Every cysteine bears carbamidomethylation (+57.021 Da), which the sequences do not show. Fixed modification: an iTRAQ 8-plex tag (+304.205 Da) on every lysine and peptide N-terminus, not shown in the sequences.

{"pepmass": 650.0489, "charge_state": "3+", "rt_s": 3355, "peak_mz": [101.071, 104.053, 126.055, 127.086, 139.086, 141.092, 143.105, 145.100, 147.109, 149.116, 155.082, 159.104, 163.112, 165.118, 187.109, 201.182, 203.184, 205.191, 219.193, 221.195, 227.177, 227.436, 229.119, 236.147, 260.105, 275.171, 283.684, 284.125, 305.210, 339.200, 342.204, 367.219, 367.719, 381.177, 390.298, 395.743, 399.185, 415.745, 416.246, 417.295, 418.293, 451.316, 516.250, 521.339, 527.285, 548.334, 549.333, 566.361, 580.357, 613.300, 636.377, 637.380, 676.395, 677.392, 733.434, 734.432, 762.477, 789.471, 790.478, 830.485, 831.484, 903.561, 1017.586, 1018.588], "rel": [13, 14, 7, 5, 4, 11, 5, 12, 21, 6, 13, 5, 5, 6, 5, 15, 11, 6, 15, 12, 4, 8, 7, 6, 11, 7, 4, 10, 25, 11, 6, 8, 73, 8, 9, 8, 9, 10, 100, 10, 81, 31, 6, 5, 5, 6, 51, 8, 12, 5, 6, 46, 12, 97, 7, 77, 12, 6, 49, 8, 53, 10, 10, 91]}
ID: IMQLLDVPPGEK
Confidence: 99%
Molecular formula: C74[13C]14H150N20[15N]2O24S
Theoretical neutral mass: 1947.1324 Da
Matched intensity: 75%
Backbone bonds with an ion: 11 of 11
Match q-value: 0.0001
Source protein: Phenylalanine--tRNA ligase beta subunit (FARSB, A0A8C2NP68)
Organism: Capra hircus
Measured neutral mass: 1947.125 Da
Stretches of unproven order: none
Interpreted peaks: 451.316 y1 +K | 580.357 y2 +E | 637.380 y3 +G | 734.432 y4 +P | 367.719 y4^2+ | 831.484 y5 +P | 416.246 y5^2+ | 636.377 y9^2+ | 418.293 b1 +I | 549.333 b2 +M | 677.392 b3 +Q | 790.478 b4 +L | 903.561 b5 +L | 1018.588 b6 +D | 390.298 a1 | 521.339 a2 | 762.477 a4 | 127.086 int PG-CO | 155.082 int PG | 227.177 int LL | 229.119 int LD | 260.105 int MQ | 284.125 int PGE | 342.204 int LLD | 381.177 int PPGE | 101.071 imm(Q) | 104.053 imm(M) | 305.210 tag ion

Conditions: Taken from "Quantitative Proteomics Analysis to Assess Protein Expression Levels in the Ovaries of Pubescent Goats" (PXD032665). Species sampled: Capra hircus. Experimental condition: strain: Anhui white goat; material: ovary; itraq mix: prepubertal and pubertal ovaries. For digestion, trypsin was used. Instrument of acquisition: Q Exactive HF.